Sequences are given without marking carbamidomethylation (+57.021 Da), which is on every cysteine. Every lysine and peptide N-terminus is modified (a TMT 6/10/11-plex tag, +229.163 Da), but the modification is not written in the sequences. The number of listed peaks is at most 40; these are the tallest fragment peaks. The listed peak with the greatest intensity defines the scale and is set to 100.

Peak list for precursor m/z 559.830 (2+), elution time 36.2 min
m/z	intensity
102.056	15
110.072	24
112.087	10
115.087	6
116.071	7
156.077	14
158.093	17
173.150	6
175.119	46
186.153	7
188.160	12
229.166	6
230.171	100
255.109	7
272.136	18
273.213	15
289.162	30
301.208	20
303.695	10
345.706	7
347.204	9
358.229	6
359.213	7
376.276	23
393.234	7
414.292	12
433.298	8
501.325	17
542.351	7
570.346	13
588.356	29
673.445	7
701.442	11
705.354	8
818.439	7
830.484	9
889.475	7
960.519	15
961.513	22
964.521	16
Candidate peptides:
1. ALSSLENR (confidence 90%)
Mods: only the fixed ones
Calculated mass: 1117.6294 Da
Intensity explained: 62%
Bonds covered: 7 of 7
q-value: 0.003
Organism: Mus musculus
Precursor neutral mass: 1117.645 Da
What each peak is: y1 175.119, y2 289.162, y6 705.354, y7 818.439, b1 301.208, b2 414.292, b3 501.325, b4 588.356, b5 701.442, b6 830.484, y1-NH3 158.093, y2-NH3 272.136, b4-H2O 570.346, a1 273.213, a5 673.445, immonium E 102.056, immonium R-NH3 112.087, tag ion 230.171

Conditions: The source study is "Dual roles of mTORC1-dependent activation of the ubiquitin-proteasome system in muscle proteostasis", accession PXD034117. The sample was sourced from Mus musculus. Recorded for this sample: material: skeletal muscle. For digestion, trypsin was used. Instrument = Q Exactive HF.